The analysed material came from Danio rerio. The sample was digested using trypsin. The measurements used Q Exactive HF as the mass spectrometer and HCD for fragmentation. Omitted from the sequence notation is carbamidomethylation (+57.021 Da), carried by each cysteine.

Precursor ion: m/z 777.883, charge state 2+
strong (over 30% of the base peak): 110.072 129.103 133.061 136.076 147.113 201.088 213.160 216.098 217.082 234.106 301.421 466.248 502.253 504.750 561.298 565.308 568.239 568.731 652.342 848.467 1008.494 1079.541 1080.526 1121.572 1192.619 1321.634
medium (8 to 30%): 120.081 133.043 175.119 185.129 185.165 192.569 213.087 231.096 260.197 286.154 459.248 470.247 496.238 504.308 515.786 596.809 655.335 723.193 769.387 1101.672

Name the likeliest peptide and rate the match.
1) INTHVSPVCLAETN (prob. 99%)

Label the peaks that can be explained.
133.061 [y1], 234.106 [y2], 466.248 [b4], 565.308 [b5], 652.342 [b6], 848.467 [b8], 1008.494 [b9], 504.750 [b9++], 1121.572 [b10], 561.298 [b10++], 1192.619 [b11], 596.809 [b11++], 1321.634 [b12], 216.098 [y2-H2O], 217.082 [y2-NH3], 496.238 [b9-NH3++], 185.129 [internal LA], 201.088 [internal AE], 213.087 [internal ET-H2O], 231.096 [internal ET], 470.247 [internal PVCL], 110.072 [H immonium], 133.043 [C(cam) immonium]

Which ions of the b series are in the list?
b4, b5, b6, b8, b9, b10, b11 and b12.

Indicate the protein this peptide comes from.
chymotrypsin (ctrb.1, Q7SX97), residues 132 to 145 (not unique: other genes encoding it, 1).